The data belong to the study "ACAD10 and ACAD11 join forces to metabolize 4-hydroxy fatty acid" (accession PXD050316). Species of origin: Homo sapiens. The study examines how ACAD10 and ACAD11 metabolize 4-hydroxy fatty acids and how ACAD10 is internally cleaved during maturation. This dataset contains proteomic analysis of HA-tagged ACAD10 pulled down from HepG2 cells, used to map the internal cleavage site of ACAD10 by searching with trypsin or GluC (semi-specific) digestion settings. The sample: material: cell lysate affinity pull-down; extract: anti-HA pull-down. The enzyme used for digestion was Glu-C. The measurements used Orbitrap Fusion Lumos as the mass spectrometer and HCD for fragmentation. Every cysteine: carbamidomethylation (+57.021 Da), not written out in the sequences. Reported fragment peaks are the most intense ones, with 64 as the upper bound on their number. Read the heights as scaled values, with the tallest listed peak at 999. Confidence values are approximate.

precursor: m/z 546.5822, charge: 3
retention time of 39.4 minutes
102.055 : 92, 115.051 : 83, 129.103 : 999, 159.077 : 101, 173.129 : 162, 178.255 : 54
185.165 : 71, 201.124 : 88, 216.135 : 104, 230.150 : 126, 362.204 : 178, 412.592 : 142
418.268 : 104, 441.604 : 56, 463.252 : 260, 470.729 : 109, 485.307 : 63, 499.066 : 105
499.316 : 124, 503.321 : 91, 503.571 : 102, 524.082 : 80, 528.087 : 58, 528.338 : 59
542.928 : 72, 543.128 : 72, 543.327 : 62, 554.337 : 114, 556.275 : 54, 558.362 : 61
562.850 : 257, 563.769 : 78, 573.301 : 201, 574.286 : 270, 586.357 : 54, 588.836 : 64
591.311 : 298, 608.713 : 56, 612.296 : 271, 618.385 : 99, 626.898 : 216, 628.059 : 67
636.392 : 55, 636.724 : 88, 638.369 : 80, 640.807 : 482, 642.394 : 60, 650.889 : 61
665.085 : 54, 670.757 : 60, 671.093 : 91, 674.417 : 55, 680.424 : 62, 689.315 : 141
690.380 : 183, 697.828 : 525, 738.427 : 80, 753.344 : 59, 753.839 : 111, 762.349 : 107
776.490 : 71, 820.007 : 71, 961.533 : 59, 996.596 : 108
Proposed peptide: GGENGPWMRFMRAE, fairly confident, 90%
Modified residues: none
Chemical formula: C70H104N22O20S2
Monoisotopic mass: 1636.7239 Da
Intensity explained: 24%
Protein match: Acyl-CoA dehydrogenase family member 10 (ACAD10, Q6JQN1)
Position in protein: 82-95
Order taken from the database: M8-E14
Fragment annotation: 102.055 [immonium E] | 115.051 [b(2)] | 470.729 [y(7)^2] | 563.769 [y(8)^2] | 612.296 [y(9)^2] | 640.807 [y(10)^2] | 689.315 [y(11)-17^2] | 697.828 [y(11)^2] | 753.344 [y(12)-18^2] | 753.839 [y(12)-17^2] | 762.349 [y(12)^2]